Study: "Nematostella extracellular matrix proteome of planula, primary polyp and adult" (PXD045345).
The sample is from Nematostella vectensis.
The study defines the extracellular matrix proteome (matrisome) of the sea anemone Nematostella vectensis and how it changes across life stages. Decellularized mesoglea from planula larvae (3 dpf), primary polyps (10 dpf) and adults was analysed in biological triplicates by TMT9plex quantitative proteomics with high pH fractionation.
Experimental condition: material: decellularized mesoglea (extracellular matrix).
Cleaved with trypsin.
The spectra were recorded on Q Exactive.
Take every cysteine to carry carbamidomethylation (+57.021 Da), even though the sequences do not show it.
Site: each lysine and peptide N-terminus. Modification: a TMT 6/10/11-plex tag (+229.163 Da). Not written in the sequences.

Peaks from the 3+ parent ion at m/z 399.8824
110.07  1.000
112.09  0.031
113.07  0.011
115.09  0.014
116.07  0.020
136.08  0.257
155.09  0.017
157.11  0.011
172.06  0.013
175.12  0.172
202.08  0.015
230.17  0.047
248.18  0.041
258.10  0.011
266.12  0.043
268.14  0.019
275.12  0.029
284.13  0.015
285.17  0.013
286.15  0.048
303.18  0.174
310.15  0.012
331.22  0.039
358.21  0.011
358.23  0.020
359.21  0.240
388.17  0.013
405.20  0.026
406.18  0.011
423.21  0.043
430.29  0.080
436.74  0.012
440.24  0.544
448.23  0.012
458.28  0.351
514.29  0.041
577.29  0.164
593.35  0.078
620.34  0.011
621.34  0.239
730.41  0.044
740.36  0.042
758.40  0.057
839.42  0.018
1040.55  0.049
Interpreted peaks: 175.12 [y1]; 303.18 [y2]; 440.24 [y3]; 577.29 [y4]; 740.36 [y5]; 839.42 [y6]; 359.21 [b1]; 458.28 [b2]; 621.34 [b3]; 758.40 [b4]; 448.23 [b5²⁺]; 157.11 [y1-H2O]; 285.17 [y2-H2O]; 286.15 [y2-NH3]; 423.21 [y3-NH3]; 331.22 [a1]; 430.29 [a2]; 593.35 [a3]; 730.41 [a4]; 266.12 [HQ internal]; 275.12 [HH internal]; 110.07 [H immonium]; 112.09 [R-NH3 immonium]; 136.08 [Y immonium]; 230.17 [cleaved tag]
Peptide: EVYHHQR (prob. 99%)
Modifications: only the fixed ones
Molecular formula: C50[13C]4H81N16[15N]O14
Monoisotopic mass: 1196.6253 Da
Intensity explained: 91%
Bond coverage: 6 of 6
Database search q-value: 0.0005
From protein: Cilia- and flagella-associated protein 58 central coiled coil domain-containing protein (NEMVEDRAFT_v1g205020, A7S0S4)
Protein positions: 133-139